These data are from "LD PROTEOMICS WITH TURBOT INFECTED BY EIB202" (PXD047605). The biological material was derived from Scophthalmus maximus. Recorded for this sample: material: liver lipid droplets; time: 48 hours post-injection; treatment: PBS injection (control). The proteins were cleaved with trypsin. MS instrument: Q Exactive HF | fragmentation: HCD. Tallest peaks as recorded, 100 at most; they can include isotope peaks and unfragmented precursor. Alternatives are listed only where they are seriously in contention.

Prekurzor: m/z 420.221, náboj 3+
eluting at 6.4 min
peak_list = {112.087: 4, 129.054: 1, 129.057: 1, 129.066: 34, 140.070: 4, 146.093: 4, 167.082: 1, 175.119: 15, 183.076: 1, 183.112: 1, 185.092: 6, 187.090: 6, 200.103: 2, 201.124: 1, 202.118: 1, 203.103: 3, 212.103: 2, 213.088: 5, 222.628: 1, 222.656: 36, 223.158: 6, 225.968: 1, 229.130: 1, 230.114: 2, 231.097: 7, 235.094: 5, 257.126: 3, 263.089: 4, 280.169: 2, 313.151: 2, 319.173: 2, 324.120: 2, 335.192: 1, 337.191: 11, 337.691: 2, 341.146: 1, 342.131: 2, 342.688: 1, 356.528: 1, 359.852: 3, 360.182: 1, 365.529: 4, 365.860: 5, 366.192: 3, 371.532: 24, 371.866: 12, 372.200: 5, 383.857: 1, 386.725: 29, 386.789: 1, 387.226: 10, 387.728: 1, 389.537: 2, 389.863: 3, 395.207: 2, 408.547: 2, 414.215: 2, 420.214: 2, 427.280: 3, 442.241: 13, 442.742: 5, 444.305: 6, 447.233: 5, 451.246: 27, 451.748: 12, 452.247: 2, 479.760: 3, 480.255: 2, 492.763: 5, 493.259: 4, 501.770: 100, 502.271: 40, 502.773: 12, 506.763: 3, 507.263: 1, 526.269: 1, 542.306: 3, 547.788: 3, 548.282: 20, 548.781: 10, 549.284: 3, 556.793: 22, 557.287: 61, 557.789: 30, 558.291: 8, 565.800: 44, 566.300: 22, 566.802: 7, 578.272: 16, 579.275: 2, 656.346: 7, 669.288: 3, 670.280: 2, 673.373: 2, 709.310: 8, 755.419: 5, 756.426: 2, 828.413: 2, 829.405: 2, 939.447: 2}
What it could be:
* GAQTEVNDLRR (99%)
Molecular formula: C50H87N19O19; Theoretical neutral mass: 1257.6426 Da; Explained intensity: 75%; Backbone bonds with an ion: 8 of 10; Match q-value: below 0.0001; Order not shown by the fragments: G1-A2, L9-R10
Assigned peaks: [(501.770, "y8++"), (557.287, "y9-NH3++"), (565.800, "y9++"), (502.271, "y8++ isotope"), (222.656, "y3++"), (129.066, "b2+"), (557.789, "y9-NH3++ isotope"), (386.725, "y6++"), (451.246, "y7++"), (566.300, "y9++ isotope"), (556.793, "y9-H2O++"), (175.119, "y1+"), (442.241, "y7-H2O++"), (502.773, "y8++ 2nd isotope"), (451.748, "y7++ isotope"), (337.191, "y5++"), (387.226, "y6++ isotope"), (558.291, "y9-NH3++ 2nd isotope"), (231.097, "internal-TE"), (656.346, "y5-NH3+"), (566.802, "y9++ 2nd isotope"), (223.158, "y3++ isotope"), (444.305, "y3+"), (492.763, "y8-H2O++"), (442.742, "y7-H2O++ isotope"), (755.419, "y6-NH3+"), (213.088, "internal-TE-H2O"), (493.259, "y8-NH3++"), (112.087, "immonium R-NH3"), (257.126, "b3+"), (203.103, "internal-TE-CO"), (427.280, "y3-NH3+"), (542.306, "y4-NH3+"), (337.691, "y5++ isotope"), (673.373, "y5+"), (280.169, "y4++"), (212.103, "internal-QT-H2O"), (230.114, "internal-QT"), (200.103, "internal-AQ"), (452.247, "y7++ 2nd isotope"), (414.215, "precursor-H2O+++"), (756.426, "y6-NH3+ isotope"), (387.728, "y6++ 2nd isotope"), (202.118, "internal-QT-CO"), (229.130, "a3+"), (341.146, "b4-NH3+")]
Probable second peptide in the scan: MMMQSGR (2+), giving b2+ 263.089, y3+ 319.173, y4+ 447.233, y5+ 578.272, y6+ 709.310